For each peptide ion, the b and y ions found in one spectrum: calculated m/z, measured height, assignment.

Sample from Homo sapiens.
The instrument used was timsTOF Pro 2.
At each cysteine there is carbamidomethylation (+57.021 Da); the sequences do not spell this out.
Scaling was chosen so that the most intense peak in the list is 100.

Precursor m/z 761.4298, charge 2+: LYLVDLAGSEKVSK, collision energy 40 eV
<peaks>
277.15 ... 100.0 "b2"
333.21 ... 17.3 "y3"
390.24 ... 25.3 "b3"
461.31 ... 33.3 "y4"
590.35 ... 22.8 "y5"
604.33 ... 16.1 "b5"
677.38 ... 6.2 "y6"
734.40 ... 22.8 "y7"
805.44 ... 31.5 "y8"
918.53 ... 42.0 "y9"
1033.55 ... 7.4 "y10"
1132.62 ... 6.8 "y11"
1245.70 ... 8.0 "y12"
</peaks>

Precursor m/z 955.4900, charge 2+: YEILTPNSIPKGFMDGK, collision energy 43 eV
<peaks>
293.11 ... 83.8 "b2"
319.16 ... 77.1 "y3"
406.20 ... 58.1 "b3"
450.20 ... 31.1 "y4"
519.28 ... 14.9 "b4"
620.33 ... 31.1 "b5"
654.29 ... 62.2 "y6"
879.44 ... 100.0 "y8"
1031.54 ... 13.5 "b9"
1079.56 ... 32.4 "y10"
1290.65 ... 79.7 "y12"
1391.70 ... 36.5 "y13"
1504.78 ... 35.1 "y14"
</peaks>

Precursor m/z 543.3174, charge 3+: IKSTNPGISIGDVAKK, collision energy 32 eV
<peaks>
275.21 ... 38.1 "y2"
430.27 ... 82.5 "b4"
445.31 ... 88.9 "y4"
542.82 ... 46.0 "y11++"
544.31 ... 65.1 "b5"
560.34 ... 100.0 "y5"
617.36 ... 15.9 "y6"
698.38 ... 69.8 "b7"
817.48 ... 85.7 "y8"
898.50 ... 50.8 "b9"
930.56 ... 15.9 "y9"
</peaks>

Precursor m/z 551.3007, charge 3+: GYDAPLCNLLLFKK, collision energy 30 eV
<peaks>
336.12 ... 100.0 "b3"
518.30 ... 25.0 "y8++"
535.36 ... 55.7 "y4"
574.85 ... 12.5 "y9++"
623.37 ... 61.4 "y10++"
648.44 ... 26.1 "y5"
658.89 ... 72.7 "y11++"
761.53 ... 26.1 "y6"
875.57 ... 48.9 "y7"
1035.60 ... 93.2 "y8"
1148.69 ... 25.0 "y9"
</peaks>

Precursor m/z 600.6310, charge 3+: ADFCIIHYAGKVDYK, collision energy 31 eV
<peaks>
310.18 ... 100.0 "y2"
334.14 ... 42.0 "b3"
425.20 ... 63.6 "y3"
524.27 ... 62.5 "y4"
540.78 ... 78.4 "y9++"
597.32 ... 80.7 "y10++"
638.81 ... 40.9 "b11++"
652.37 ... 23.9 "y5"
653.86 ... 45.5 "y11++"
688.34 ... 13.6 "b12++"
709.39 ... 30.7 "y6"
733.88 ... 80.7 "y12++"
780.43 ... 78.4 "y7"
807.41 ... 34.1 "y13++"
857.40 ... 26.1 "b7"
864.92 ... 80.7 "y14++"
943.49 ... 13.6 "y8"
1080.55 ... 35.2 "y9"
1148.52 ... 53.4 "b10"
1193.63 ... 40.9 "y10"
1306.72 ... 26.1 "y11"
</peaks>

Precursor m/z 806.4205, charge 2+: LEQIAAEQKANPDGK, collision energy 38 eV
<peaks>
243.13 ... 29.3 "b2"
319.16 ... 64.1 "y3"
371.19 ... 73.9 "b3"
416.21 ... 100.0 "y4"
484.28 ... 28.3 "b4"
530.26 ... 12.0 "y5"
555.31 ... 25.0 "b5"
601.29 ... 40.2 "y6"
626.35 ... 30.4 "b6"
729.39 ... 41.3 "y7"
755.39 ... 12.0 "b7"
857.45 ... 22.8 "y8"
986.49 ... 22.8 "y9"
1057.53 ... 26.1 "y10"
1082.58 ... 10.9 "b10"
1128.56 ... 35.9 "y11"
1196.63 ... 23.9 "b11"
1241.65 ... 29.3 "y12"
1369.71 ... 53.3 "y13"
1408.71 ... 28.3 "b13"
1465.73 ... 12.0 "b14"
</peaks>

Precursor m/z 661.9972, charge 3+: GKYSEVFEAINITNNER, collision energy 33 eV
<peaks>
304.16 ... 98.7 "y2"
418.20 ... 58.4 "y3"
436.22 ... 85.7 "b4"
532.25 ... 63.6 "y4"
565.26 ... 14.3 "b5"
619.81 ... 32.5 "b11++"
633.30 ... 100.0 "y5"
664.33 ... 45.5 "b6"
676.35 ... 54.5 "b12++"
746.38 ... 13.0 "y6"
774.89 ... 48.0 "y13++"
811.40 ... 31.2 "b7"
860.42 ... 61.0 "y7"
940.44 ... 27.3 "b8"
973.51 ... 29.9 "y8"
1011.48 ... 14.3 "b9"
1173.59 ... 45.5 "y10"
1238.61 ... 13.0 "b11"
</peaks>

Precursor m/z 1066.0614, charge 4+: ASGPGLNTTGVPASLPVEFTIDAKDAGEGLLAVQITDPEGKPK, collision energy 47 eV
<peaks>
328.19 ... 54.1 "y6++"
436.23 ... 50.6 "y8++"
483.26 ... 80.0 "b6"
556.80 ... 52.9 "y10++"
597.30 ... 45.9 "b7"
606.34 ... 43.5 "y11++"
655.38 ... 78.8 "y6"
698.35 ... 76.5 "b8"
698.40 ... 81.2 "y13++"
770.40 ... 31.8 "y7"
856.42 ... 29.4 "b10"
871.45 ... 28.2 "y8"
912.00 ... 100.0 "y18++"
955.48 ... 29.4 "b11"
969.51 ... 52.9 "y19++"
984.54 ... 14.1 "y9"
1069.08 ... 24.7 "y21++"
1112.59 ... 11.8 "y10"
1126.59 ... 37.6 "y22++"
1183.13 ... 12.9 "y23++"
1211.66 ... 34.1 "y11"
1233.66 ... 29.4 "y24++"
1255.64 ... 12.9 "b26++"
1282.70 ... 25.9 "y12"
1307.19 ... 29.4 "y25++"
1323.69 ... 25.9 "b15"
1371.71 ... 12.9 "y26++"
1377.19 ... 49.4 "b29++"
1395.78 ... 11.8 "y13"
1469.77 ... 14.1 "y28++"
1526.32 ... 11.8 "y29++"
1569.83 ... 25.9 "y30++"
1653.88 ... 11.8 "y32++"
</peaks>